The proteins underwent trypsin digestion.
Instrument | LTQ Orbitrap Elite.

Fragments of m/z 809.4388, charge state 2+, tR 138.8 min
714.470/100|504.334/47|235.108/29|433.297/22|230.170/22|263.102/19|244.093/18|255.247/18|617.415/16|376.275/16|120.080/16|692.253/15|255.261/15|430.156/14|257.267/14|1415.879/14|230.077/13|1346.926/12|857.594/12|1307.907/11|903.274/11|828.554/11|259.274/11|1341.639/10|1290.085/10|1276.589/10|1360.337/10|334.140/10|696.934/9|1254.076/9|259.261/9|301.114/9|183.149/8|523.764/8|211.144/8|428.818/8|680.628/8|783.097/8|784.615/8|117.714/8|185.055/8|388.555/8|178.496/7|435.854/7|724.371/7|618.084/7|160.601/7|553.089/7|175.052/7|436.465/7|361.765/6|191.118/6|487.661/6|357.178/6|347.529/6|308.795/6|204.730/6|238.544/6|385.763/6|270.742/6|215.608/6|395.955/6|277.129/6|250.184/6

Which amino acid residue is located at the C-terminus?
Lysine, written K.

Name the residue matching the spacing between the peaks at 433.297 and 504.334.
The spacing comes out at 71.037. That corresponds to alanine (A), residue mass 71.037.

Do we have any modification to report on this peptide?
Yes, it is modified: a TMT 6/10/11-plex tag on K13.

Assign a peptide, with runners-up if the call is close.
DFADNELVPIAGK[TMT6plex]
Confidence: very high

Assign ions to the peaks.
y(5) (714.470), y(3) (504.334), a(2) (235.108), y(2) (433.297), intact tag (230.170), b(2) (263.102), y(4) (617.415), y(1) (376.275), F immonium (120.080), b(6) (692.253), internal ADNE (430.156), b(3) (334.140), internal ADN (301.114), internal NEL (357.178)

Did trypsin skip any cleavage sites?
There are none.

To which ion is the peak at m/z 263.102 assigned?
Identity of m/z 263.102: b(2) - the first 2 residues (DF), charge 1+.